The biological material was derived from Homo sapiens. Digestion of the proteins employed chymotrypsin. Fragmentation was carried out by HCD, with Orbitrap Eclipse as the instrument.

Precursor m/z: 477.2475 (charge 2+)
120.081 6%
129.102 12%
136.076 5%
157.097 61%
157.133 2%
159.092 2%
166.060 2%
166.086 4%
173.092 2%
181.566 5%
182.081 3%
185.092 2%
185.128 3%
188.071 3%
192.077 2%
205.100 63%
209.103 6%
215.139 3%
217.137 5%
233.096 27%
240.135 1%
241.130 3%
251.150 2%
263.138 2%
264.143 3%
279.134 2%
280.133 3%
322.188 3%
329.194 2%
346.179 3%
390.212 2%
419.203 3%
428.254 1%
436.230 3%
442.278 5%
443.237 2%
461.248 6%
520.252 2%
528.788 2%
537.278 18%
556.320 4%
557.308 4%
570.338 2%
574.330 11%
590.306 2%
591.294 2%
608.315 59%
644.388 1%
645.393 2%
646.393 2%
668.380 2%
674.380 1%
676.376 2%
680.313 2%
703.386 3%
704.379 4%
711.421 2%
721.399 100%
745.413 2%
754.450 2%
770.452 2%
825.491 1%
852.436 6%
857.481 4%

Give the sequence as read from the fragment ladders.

The neutral mass calculated from the precursor m/z 477.2475 and charge 2+ is 952.480 Da.

y ladder (C-terminus first), start = water + proton (19.018):
y1 166.086: +147.068 = F
y2 280.133: +114.047 = N
y3 436.230: +156.097 = R
y4 537.278: +101.048 = T
y5 608.315: +71.037 = A
y6 721.399: +113.084 = L/I
y7 852.436: +131.037 = M
End of the y ladder to MH+: 101.05 = T

Stepping through the b ions from the N-terminus, beginning from a proton (1.007):
b2 233.096: +232.089 = a gap that may be M + T (this step gives no order)
b3 346.179: +113.083 = L/I

We match the spectrum to TMLATRNF, calculated mass 952.480 Da. Telling L from I takes more than these masses.

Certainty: confident
Fragment matches: 120.081 -> imm. F, 157.133 -> int LA-28, 166.086 -> y_1, 173.092 -> int AT, 185.128 -> int LA, 205.100 -> a_2, 233.096 -> b_2, 280.133 -> y_2, 329.194 -> int ATR, 346.179 -> b_3, 419.203 -> y_3-17, 436.230 -> y_3, 442.278 -> int LATR, 443.237 -> int ATRN, 520.252 -> y_4-17, 537.278 -> y_4, 590.306 -> y_5-18, 591.294 -> y_5-17, 608.315 -> y_5, 703.386 -> y_6-18, 704.379 -> y_6-17, 721.399 -> y_6, 852.436 -> y_7